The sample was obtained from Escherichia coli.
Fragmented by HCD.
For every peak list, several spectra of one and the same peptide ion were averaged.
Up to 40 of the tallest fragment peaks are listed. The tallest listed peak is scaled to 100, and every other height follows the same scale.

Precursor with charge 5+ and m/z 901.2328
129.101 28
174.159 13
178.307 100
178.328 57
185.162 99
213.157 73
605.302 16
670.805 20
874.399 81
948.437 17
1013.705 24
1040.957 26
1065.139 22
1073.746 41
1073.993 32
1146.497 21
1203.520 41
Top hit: LVIQELQQTEKPDIIIAATHM[+15.9949]GHYDN[+0.9840]GEHGSNAPGDVEMAR - tentative, 60%
Fragment assignments: 185.162 a_2, 213.157 b_2, 605.302 y_5, 670.805 y_13²⁺, 874.399 y_8, 1146.497 y_11, 1203.520 y_12